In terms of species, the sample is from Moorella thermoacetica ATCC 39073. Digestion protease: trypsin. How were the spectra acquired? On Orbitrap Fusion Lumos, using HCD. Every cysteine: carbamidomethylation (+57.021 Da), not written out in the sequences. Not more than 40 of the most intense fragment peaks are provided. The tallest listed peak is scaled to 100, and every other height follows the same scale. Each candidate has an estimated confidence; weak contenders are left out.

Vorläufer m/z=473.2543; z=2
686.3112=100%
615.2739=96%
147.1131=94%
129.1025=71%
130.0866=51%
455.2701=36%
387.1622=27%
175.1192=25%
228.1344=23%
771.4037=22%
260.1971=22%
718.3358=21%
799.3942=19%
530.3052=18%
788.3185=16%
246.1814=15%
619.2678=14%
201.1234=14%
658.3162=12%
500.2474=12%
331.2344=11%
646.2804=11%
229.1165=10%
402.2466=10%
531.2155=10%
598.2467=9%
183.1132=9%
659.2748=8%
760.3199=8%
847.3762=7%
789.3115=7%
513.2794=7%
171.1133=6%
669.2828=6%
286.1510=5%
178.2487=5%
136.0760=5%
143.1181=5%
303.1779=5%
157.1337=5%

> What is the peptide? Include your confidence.
1) RDDLN(deam)AIK	0.99

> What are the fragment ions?
686.31 (b6+), 615.27 (b5+), 147.11 (y1+), 129.10 (y1-H2O+), 130.09 (y1-NH3+), 387.16 (b3+), 771.40 (a7+), 260.20 (y2+), 799.39 (b7+), 201.12 (internal-DL-CO), 658.32 (a6+), 500.25 (b4+), 331.23 (y3+), 229.12 (internal-DL), 598.25 (b5-NH3+), 669.28 (b6-NH3+)

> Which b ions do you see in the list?
b3, b4, b5, b6 and b7.

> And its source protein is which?
Malate dehydrogenase (Oxaloacetate decarboxylating) (Moth_0401, Q2RLF4), residues 224 to 231; the same sequence is also encoded elsewhere (other genes: 2).